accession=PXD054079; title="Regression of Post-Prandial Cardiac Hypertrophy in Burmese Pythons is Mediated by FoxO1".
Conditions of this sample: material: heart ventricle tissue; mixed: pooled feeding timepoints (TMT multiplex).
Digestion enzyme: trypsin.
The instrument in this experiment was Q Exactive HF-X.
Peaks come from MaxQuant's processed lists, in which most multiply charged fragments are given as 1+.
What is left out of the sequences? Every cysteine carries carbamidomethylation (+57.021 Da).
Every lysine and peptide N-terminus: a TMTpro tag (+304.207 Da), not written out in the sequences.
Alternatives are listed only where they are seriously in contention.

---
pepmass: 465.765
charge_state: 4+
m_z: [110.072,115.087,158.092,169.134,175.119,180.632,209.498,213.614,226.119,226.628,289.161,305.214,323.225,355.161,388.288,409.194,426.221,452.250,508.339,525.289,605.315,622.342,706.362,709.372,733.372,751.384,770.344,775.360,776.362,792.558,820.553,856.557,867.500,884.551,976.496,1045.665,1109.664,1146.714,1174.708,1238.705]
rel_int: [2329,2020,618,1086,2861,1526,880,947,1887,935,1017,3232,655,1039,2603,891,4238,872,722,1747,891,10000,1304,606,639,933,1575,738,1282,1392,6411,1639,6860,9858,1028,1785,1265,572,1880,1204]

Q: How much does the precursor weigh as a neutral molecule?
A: Applying (m/z − 1.00728) × 4 yields 1859.031 Da.

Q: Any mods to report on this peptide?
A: Yes, the peptide carries oxidation on M1.

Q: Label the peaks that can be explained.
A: 110.072 imm. H, 158.092 y1-17, 175.119 y1, 213.614 y3(2+), 226.119 PQ internal, 289.161 y2, 305.214 tag ion, 355.161 PQE internal, 409.194 y3-17, 426.221 y3, 452.250 b1, 525.289 y4, 605.315 y5-17, 622.342 y5, 733.372 y6-18, 751.384 y6, 820.553 b2-64, 856.557 a2, 884.551 b2, 976.496 y8, 1045.665 b4-64, 1109.664 b4, 1174.708 b5-64, 1238.705 b5

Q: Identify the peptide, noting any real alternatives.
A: M[Oxidation]KPQEPVHNR (confidence 0.99)

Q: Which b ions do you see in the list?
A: b1, b2, b4 and b5.

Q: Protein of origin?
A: Phosphatidylinositol-3,5-bisphosphate 3-phosphatase MTMR2 (MTMR2, A0A9F2R3T5), residues 515 to 524.

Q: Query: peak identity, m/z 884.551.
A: m/z 884.551 is identified as b2, representing the first 2 residues (MK), charge 1+.